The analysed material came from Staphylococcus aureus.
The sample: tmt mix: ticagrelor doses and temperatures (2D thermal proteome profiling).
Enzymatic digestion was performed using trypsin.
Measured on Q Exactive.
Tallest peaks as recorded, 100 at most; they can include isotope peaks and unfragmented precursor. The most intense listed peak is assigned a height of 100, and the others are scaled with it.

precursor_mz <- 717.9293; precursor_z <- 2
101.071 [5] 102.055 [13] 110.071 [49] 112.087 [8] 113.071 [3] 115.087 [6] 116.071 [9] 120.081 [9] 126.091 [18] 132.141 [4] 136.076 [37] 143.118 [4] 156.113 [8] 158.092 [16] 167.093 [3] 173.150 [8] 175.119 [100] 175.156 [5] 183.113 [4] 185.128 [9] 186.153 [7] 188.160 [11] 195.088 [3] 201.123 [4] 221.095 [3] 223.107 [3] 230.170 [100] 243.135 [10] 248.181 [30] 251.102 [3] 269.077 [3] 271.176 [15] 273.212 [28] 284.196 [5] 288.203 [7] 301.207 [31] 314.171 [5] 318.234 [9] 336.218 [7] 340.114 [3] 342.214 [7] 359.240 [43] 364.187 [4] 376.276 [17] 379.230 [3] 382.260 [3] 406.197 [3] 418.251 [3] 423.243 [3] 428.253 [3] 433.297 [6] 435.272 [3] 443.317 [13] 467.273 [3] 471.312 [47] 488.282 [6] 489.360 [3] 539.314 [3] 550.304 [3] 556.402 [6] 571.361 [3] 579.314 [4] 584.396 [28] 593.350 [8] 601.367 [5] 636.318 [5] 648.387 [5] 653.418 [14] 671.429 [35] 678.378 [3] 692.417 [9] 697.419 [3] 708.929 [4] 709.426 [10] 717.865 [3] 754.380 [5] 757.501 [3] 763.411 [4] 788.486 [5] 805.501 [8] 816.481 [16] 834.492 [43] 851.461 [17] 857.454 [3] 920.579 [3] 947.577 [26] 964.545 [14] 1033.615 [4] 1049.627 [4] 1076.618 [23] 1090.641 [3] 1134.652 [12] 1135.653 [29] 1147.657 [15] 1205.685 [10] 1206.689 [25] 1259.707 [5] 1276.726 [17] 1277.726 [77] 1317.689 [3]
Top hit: [Acetyl]-AK[TMT6plex]LSYLEAIR, probability 0.99
Mods: acetylation on the N-terminus and a TMT 6/10/11-plex tag on K2; Chemical formula: C63[13C]4H112N15[15N]O18; Calculated monoisotopic mass: 1433.8445 Da; Cleavages seen: 8 of 9; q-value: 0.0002; Neutral mass: 1433.844 Da
Peak labels: 102.055 -> immonium E; 112.087 -> immonium R-NH3; 136.076 -> immonium Y; 158.092 -> y1-NH3+; 175.119 -> y1+; 183.113 -> int(LS-H2O); 185.128 -> int(AI); 201.123 -> int(LS); 223.107 -> int(SY-CO); 230.170 -> whole tag; 243.135 -> int(LE); 251.102 -> int(SY); 271.176 -> y2-NH3+; 288.203 -> y2+; 314.171 -> int(LEA); 342.214 -> y3-NH3+; 359.240 -> y3+; 364.187 -> int(LSY); 406.197 -> int(YLE); 443.317 -> a2+; 471.312 -> b2+; 488.282 -> y4+; 556.402 -> a3+; 584.396 -> b3+; 601.367 -> y5+; 653.418 -> b4-H2O+; 671.429 -> b4+; 708.929 -> precursor-H2O++; 816.481 -> b5-H2O+; 834.492 -> b5+; 851.461 -> y7+; 947.577 -> b6+; 964.545 -> y8+; 1076.618 -> b7+; 1147.657 -> b8+